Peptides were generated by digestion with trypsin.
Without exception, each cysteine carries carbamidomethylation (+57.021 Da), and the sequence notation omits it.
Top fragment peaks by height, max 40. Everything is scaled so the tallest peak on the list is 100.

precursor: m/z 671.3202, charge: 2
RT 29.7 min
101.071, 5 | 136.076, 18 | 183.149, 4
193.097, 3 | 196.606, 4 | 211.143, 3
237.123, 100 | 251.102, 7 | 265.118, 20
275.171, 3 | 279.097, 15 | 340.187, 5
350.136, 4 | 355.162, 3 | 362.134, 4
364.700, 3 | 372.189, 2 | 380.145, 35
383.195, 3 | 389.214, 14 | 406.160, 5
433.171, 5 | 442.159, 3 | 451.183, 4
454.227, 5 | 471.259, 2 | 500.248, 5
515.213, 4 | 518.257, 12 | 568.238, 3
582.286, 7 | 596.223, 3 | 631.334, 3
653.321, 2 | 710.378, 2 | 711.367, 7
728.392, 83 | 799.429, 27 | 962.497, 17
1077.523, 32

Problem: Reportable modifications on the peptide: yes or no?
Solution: None to report.

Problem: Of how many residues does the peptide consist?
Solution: Its length is 11 residues.

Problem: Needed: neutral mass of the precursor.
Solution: M = (m/z − 1.00728) × 2 = 1340.626 Da.

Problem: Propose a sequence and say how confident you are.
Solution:
1. TYDYAPIENQK (high)

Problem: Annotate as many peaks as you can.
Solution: 101.071: immonium Q | 136.076: immonium Y | 183.149: internal PI-CO | 211.143: internal PI | 237.123: a2 | 251.102: internal YD-CO | 265.118: b2 | 275.171: y2 | 279.097: internal YD | 340.187: internal PIE | 350.136: internal DYA | 362.134: b3-H2O | 364.700: y6++ | 372.189: y3-NH3 | 380.145: b3 | 389.214: y3 | 442.159: internal YDY | 454.227: internal PIEN | 500.248: y4-H2O | 518.257: y4 | 582.286: internal PIENQ | 631.334: y5 | 710.378: y6-H2O | 711.367: y6-NH3 | 728.392: y6 | 799.429: y7 | 962.497: y8 | 1077.523: y9